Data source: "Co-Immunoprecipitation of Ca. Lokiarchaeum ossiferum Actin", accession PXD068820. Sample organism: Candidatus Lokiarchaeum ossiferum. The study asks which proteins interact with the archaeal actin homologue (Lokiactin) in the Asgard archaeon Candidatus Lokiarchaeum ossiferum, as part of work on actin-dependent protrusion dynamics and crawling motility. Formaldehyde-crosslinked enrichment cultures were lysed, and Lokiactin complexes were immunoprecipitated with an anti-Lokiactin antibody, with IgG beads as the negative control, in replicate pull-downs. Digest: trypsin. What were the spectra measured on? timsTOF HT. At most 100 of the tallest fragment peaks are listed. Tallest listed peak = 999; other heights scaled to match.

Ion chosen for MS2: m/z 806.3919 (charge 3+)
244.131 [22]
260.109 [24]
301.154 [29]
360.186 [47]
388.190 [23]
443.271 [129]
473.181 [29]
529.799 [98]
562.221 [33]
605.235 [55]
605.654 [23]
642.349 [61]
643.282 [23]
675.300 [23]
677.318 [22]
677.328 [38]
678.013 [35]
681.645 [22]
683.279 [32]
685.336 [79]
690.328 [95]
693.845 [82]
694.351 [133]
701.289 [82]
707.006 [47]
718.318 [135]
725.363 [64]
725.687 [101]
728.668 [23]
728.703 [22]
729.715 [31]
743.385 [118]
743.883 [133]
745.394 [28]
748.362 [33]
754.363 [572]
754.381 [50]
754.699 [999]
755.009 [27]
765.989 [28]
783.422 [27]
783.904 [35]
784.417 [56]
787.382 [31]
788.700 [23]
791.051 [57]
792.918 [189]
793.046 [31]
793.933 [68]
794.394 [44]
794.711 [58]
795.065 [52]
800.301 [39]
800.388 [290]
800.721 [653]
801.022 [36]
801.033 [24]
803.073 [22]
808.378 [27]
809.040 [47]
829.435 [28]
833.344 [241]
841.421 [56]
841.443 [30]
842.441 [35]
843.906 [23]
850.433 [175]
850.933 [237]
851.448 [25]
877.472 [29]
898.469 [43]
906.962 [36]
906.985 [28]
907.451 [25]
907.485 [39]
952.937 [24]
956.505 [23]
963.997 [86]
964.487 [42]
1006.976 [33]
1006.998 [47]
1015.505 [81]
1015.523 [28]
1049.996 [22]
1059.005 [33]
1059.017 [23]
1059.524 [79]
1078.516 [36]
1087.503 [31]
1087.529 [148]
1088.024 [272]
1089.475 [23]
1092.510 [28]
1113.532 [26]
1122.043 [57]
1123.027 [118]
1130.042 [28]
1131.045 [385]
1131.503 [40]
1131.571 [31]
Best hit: GVSGSCNIDVVCPEGDGRRDIIR
Est. probability: 0.99
Calculated mass: 2416.1587 Da | Explained intensity: 73% | Bond coverage: 13 of 22 | Species: Achromobacter lyticus | Observed mass: 2416.154 Da | Order not shown by the fragments: G1-V2, P13-D16, G17-I22
Fragment ions:
244.131: b3
301.154: b4
360.186: a5
388.190: b5
443.271: y7++
473.181: b6-H2O
605.235: b7
642.349: y11++
685.336: y12-NH3++
690.328: a8
693.845: y12++
694.351: y12++ 13C
701.289: b8-NH3
718.318: b8
743.385: y13++
743.883: y13++ 13C
754.363: y21+++
754.699: y21+++ 13C
783.904: y14-H2O++
784.417: y14-NH3++
792.918: y14++
800.388: prec-H2O+++
800.721: prec-NH3+++
833.344: b9
841.421: y15-H2O++
850.433: y15++
850.933: y15++ 13C
898.469: y16-NH3++
906.962: y16++
963.997: y17++
1006.976: y18-NH3++
1015.505: y18++
1049.996: y19-H2O++
1059.017: y19++
1078.516: y20-H2O++
1087.529: y20++
1088.024: y20++ 13C
1113.532: b22-NH3++
1122.043: b22++
1131.045: y21++